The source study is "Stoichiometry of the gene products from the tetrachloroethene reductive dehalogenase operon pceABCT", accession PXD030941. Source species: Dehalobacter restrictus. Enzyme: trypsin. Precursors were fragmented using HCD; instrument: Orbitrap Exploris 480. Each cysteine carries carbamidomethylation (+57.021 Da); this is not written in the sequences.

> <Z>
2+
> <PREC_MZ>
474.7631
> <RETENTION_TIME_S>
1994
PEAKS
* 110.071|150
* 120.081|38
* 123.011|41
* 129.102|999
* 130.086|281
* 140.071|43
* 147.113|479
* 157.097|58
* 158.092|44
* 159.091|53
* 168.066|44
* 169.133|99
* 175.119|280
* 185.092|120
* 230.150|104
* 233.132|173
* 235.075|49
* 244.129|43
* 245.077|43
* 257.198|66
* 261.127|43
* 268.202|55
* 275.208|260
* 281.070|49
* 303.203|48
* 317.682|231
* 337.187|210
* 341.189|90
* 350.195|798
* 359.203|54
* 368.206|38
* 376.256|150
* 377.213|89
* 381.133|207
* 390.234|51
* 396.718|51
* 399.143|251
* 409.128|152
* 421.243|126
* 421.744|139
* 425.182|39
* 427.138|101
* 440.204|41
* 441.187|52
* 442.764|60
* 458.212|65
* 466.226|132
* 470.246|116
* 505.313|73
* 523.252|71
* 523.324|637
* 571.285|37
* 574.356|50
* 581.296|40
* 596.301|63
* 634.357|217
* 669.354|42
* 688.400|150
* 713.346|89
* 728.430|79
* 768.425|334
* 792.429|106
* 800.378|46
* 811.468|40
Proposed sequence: M(+15.99)LNAIDKK (confidence 0.99)
Mods: oxidation on M1 | Elemental formula: C40H73N11O13S | Precursor mass error: +0.7 ppm | Intensity explained: 29% | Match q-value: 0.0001 | Protein: ABC transporter permease (GQ588_05130, A0A857DHV1) | Neutral mass: 947.512 Da
Peak assignments: y1-H2O+ at 129.10, y1-NH3+ at 130.09, y1+ at 147.11, a2+ at 233.13, y2-H2O+ at 257.20, b2+ at 261.13, y2+ at 275.21, y3+ at 390.23, prec-CH4SO++ at 442.76, y5+ at 574.36, y6+ at 688.40